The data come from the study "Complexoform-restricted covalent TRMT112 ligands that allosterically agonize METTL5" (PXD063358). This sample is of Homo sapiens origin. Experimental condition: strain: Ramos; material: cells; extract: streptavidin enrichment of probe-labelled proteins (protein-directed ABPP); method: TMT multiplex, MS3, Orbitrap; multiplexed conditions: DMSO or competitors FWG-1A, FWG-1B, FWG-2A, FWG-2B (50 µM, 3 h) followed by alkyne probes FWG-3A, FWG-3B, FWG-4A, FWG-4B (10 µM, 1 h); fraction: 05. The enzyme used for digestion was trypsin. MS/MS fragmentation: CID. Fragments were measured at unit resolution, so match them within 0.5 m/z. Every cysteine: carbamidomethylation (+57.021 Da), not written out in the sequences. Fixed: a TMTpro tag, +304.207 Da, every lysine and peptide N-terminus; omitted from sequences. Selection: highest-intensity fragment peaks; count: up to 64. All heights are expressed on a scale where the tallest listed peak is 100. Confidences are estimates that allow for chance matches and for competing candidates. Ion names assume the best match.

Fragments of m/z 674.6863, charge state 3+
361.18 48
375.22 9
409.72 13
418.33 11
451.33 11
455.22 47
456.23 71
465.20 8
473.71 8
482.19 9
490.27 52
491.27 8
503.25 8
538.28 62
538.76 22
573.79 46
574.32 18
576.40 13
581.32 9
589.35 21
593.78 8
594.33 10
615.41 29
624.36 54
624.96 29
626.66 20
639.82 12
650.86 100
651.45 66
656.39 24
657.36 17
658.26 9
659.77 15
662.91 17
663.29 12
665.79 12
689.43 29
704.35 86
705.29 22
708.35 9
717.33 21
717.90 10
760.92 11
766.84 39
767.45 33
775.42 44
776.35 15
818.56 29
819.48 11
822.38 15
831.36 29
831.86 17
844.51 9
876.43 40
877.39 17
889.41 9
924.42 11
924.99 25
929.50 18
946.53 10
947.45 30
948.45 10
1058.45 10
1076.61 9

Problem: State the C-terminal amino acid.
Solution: Arginine, symbol R.

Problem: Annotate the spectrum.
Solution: y2 361.18 | y3 490.27 | y4 589.35 | y5 704.35 | y6 775.42 | y7 876.43 | y8 947.45 | y9 1076.61 | b1 418.33 | b3 576.40 | b4 689.43 | b5 818.56 | b6 946.53 | b7++ 538.28 | b8++ 573.79 | b9++ 624.36 | b11++ 717.33 | b12++ 766.84 | b13++ 831.36 | b14++ 924.42 | y8-H2O++ 465.20 | b10-H2O++ 650.86 | b6-NH3 or y8-H2O 929.50 | y3 isotope 491.27 | y5 isotope 705.29 | y6 isotope 776.35 | b5 isotope 819.48 | y7 isotope 877.39 | y8 isotope 948.45

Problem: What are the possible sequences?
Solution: LGTLEQEATADVEWR
Confidence: confident, 99%